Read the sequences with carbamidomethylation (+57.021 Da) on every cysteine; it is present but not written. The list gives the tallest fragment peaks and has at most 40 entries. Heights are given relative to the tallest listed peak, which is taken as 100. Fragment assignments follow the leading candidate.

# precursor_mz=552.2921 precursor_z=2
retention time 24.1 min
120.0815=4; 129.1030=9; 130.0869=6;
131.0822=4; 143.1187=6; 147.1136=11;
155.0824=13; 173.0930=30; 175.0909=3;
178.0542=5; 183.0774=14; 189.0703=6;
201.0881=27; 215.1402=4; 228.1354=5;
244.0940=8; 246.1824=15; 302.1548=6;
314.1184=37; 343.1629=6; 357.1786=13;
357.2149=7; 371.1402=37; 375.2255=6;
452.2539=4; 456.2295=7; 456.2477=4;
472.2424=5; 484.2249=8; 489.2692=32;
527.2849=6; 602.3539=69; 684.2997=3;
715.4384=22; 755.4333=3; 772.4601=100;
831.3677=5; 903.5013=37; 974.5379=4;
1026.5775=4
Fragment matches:
772.4601,y(7)
602.3539,y(5)
903.5013,y(8)
314.1184,b(3)-H2O
371.1402,b(4)-H2O
489.2692,y(4)
173.0930,a(2)
201.0881,b(2)
715.4384,y(6)
246.1824,y(2)
183.0774,b(2)-H2O
357.1786,internal LNE
147.1136,y(1)
129.1030,y(1)-H2O
484.2249,b(5)-H2O
244.0940,internal NE
357.2149,y(3)-H2O
375.2255,y(3)
189.0703,internal MG
343.1629,internal NEV
302.1548,internal MGL
130.0869,y(1)-NH3
472.2424,y(4)-NH3
228.1354,internal LN
456.2477,internal LNEV
974.5379,y(9)
452.2539,y(8)(2+)
755.4333,y(7)-NH3
Peptide call: EAMGLLNEVK
ID confidence: 99%
Modified residues: none
Elemental formula: C47H82N12O16S
Theoretical neutral mass: 1102.5692 Da
Backbone bonds with an ion: 9 of 9
Protein: RNA polymerase alpha subunit C-terminal domain-containing protein (KsCSTR_05280, Q1Q053)
Organism: Kuenenia stuttgartiensis

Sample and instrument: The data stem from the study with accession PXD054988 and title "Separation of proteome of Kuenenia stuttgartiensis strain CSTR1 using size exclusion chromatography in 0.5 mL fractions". The biological material was derived from Candidatus Kuenenia stuttgartensis. The sample: run type: fraction series; strain: CSTR1; material: cell extract; extract: size exclusion fraction F4 (0.5 mL); fraction: F4. Digestion was done with trypsin. The measurements used Orbitrap Fusion as the mass spectrometer and HCD for fragmentation.